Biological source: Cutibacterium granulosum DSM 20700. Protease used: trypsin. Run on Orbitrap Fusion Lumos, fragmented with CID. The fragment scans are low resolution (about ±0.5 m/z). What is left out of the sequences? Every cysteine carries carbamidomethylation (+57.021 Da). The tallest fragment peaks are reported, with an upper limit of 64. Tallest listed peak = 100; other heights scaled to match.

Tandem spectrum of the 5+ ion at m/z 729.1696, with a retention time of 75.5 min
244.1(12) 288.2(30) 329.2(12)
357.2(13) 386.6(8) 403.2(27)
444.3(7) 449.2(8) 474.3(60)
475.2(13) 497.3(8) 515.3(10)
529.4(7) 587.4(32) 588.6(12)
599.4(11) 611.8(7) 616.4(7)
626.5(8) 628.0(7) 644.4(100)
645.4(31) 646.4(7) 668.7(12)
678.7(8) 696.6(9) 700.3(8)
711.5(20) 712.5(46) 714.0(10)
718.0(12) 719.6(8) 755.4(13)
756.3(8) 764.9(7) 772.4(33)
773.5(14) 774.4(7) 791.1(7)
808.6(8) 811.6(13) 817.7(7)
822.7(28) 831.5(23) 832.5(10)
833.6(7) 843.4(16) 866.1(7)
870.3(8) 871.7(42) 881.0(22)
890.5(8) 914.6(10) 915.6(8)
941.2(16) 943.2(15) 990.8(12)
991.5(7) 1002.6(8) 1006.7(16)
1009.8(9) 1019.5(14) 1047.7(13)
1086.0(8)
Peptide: NGAISAIVPM[+15.9949]VSHVDHTEHDGMVIITEQGIADLR
Probability: 75%
Alternative assignments: NGAISAIVPMVSHVDHTEHDGM[+15.9949]VIITEQGIADLR 10%
Species: Cutibacterium granulosum
Neutral mass: 3640.812 Da
Ion assignments under the best match:
288.2 → y2
403.2 → y3
474.3 → y4
587.4 → y5
644.4 → y6
772.4 → y7
1002.6 → y9
712.5 → y19(3+)
1006.7 → b19(2+)
843.4 → b24(3+)
881.0 → b25(3+)
914.6 → b26(3+)
755.4 → y7-17
497.3 → b6-17
599.4 → a7
475.2 → y4 13C
588.6 → y5 13C
645.4 → y6 13C
756.3 → y7-17 13C
773.5 → y7 13C